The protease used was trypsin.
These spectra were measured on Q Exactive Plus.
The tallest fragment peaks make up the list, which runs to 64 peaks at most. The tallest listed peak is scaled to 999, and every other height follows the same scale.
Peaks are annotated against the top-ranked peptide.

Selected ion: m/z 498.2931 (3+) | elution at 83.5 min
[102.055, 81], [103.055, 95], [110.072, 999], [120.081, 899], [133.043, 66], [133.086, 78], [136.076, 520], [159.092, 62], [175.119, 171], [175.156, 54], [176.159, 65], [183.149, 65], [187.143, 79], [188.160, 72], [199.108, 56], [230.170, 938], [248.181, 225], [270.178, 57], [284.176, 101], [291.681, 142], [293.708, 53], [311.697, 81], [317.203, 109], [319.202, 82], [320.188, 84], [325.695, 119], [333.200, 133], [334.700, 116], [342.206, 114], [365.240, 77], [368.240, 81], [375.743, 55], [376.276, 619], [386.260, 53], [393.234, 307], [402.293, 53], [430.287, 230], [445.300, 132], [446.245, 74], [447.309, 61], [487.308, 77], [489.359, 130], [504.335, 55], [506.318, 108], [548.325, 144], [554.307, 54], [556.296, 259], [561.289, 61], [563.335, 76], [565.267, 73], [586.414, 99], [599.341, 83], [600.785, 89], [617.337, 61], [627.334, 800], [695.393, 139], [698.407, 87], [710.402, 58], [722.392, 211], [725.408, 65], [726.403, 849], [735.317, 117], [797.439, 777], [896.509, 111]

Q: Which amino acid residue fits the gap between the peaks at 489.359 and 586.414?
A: Taking the difference yields 97.055, in agreement with proline (P), residue mass 97.053.

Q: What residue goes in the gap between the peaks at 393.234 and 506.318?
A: The separation is 113.084, consistent with leucine or isoleucine (L/I) at residue mass 113.084.

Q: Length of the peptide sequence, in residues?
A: Its length is 9 residues.

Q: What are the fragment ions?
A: 376.28 [y1+ +K(tmt)], 489.36 [y2+ +L], 586.41 [y3+ +P], 293.71 [y3++], 393.23 [b1+ +(tmt)-Y], 506.32 [b2+ +I], 722.39 [b4+ +TD], 365.24 [a1+], 136.08 [imm(Y)], 230.17 [whole tag]

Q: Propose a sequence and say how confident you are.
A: (tmt)-YITDANPLK(tmt)
ID confidence: 90%
Other candidates: nothing close

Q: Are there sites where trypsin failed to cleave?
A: None were missed.

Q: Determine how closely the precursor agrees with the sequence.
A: Theoretical m/z = 498.2974, thus error = -8.6 ppm.